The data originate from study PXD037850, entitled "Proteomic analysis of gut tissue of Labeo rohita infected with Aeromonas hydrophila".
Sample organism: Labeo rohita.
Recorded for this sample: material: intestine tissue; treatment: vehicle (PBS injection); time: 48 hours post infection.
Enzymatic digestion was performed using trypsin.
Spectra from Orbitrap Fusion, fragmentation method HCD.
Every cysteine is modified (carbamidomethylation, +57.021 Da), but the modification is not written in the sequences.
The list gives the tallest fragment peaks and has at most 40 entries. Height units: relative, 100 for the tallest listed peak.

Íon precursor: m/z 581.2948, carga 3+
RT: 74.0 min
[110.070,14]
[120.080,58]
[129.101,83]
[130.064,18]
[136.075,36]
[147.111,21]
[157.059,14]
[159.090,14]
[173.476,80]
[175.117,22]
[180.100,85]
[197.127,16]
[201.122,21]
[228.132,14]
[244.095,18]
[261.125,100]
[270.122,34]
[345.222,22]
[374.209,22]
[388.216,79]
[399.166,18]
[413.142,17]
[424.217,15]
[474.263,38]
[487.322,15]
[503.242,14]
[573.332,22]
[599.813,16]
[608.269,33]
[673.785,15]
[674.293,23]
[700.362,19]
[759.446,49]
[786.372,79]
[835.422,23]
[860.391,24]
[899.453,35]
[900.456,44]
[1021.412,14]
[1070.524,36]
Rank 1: EWDIKPICYINYK (confidence 0.90)
Molecular formula: C82H120N18O22S; Theoretical neutral mass: 1740.8545 Da; Mass error: +4.6 ppm; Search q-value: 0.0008; Protein match: Vascular cell adhesion protein 1 (H4Q32_009832, A0ABQ8MTB4); Residues: 80-92; Taxon: Labeo rohita
Fragment annotation: 147.111 = y1, 424.217 = y3, 700.362 = y5, 860.391 = y6, 1070.524 = y8, 599.813 = y9^2, 129.101 = y1-H2O, 413.142 = b3-H2O, 136.075 = Imm-Y, 159.090 = Imm-W
Apparently also in the isolation window: IM(ox)LPWDPSGK (2+), giving 261.125 = b2, 374.209 = b3, 388.216 = y4, 503.242 = y5, 786.372 = y7, 899.453 = y8